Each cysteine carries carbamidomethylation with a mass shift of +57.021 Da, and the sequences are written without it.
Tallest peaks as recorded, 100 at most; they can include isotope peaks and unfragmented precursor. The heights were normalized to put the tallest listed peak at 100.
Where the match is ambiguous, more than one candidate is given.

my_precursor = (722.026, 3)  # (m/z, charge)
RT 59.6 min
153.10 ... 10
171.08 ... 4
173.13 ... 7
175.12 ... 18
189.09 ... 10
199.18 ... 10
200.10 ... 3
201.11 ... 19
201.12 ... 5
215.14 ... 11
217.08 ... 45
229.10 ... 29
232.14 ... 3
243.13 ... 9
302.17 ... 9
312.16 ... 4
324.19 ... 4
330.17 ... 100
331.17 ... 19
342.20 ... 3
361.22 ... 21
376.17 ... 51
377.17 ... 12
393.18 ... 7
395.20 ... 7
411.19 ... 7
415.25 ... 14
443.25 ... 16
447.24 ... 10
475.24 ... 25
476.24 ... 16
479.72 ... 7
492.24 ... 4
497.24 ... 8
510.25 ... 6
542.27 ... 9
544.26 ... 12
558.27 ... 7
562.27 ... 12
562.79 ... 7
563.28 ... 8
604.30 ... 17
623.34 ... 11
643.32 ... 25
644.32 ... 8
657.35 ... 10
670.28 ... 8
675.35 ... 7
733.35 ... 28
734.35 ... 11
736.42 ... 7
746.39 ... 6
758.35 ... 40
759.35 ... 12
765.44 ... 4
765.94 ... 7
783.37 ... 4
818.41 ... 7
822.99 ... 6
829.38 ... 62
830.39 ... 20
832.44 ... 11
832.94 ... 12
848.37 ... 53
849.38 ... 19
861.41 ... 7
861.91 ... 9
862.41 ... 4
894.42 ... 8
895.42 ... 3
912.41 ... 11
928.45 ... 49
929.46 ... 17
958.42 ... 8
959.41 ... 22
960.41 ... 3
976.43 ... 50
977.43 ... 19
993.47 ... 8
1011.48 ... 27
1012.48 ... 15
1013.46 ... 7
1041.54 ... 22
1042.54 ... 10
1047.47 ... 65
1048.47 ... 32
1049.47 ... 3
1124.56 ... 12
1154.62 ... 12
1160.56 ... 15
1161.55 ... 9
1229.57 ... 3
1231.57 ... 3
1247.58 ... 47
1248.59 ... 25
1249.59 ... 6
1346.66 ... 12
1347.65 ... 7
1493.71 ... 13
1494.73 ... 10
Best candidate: TDLIPMFVSLAQDEQDSVR (firm, 99%)
Matched intensity: 60%; Backbone bonds with an ion: 14 of 18; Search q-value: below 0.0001; Protein match: Protein phosphatase PP2A regulatory subunit A (NEZAVI_LOCUS15418, A0A9P0HTL4); Measured neutral mass: 2163.056 Da; Stretches of unproven order: T1-D2, P5-M6, Q15-D16, S17-V18
Matched peaks: int SL-28 = 173.13; y1 = 175.12; a2 = 189.09; int AQ = 200.10; int PM-28 = 201.11; int SL = 201.12; b2 = 217.08; int PM = 229.10; a3 = 302.17; b3-18 = 312.16; b3 = 330.17; b3 isotope = 331.17; y3 = 361.22; int PMF = 376.17; int PMF isotope = 377.17; a4 = 415.25; b4 = 443.25; int PMFV = 475.24; int PMFV isotope = 476.24; y8-18(2+) = 479.72; int PMFVS = 562.27; y5 = 604.30; int PMFVSL = 675.35; y6 = 733.35; y6 isotope = 734.35; b7 = 818.41; y7 = 848.37; y7 isotope = 849.38; y15(2+) = 861.41; y15(2+) isotope = 861.91; y15(2+) 2nd isotope = 862.41; y8-18 = 958.42; y8-17 = 959.41; y8-17 isotope = 960.41; y8 = 976.43; y8 isotope = 977.43; y9 = 1047.47; y9 isotope = 1048.47; y9 2nd isotope = 1049.47; y10 = 1160.56; y11-18 = 1229.57; y11 = 1247.58; y11 isotope = 1248.59; y11 2nd isotope = 1249.59; y12 = 1346.66; y13 = 1493.71
Probable co-eluting peptide: EIVCPPDTVILVADTFYGR/3 at m/z 722.37, with y2 = 232.14; b2 = 243.13; b3 = 342.20; y3 = 395.20; y4 = 542.27; y5 = 643.32; y6 = 758.35; y7 = 829.38; b8 = 912.41; y8 = 928.45; b9 = 1011.48; y9 = 1041.54; b10 = 1124.56; y10 = 1154.62

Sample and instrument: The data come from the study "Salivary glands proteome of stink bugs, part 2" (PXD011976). The sample was taken from Nezara viridula. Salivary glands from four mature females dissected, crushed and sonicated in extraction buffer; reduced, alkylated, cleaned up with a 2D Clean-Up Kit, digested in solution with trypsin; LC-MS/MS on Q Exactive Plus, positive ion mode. The sample: material: salivary glands; sex and stage: mature female; extract: soluble protein extract, trypsin digest. Digest: trypsin. MS/MS acquired on Q Exactive Plus.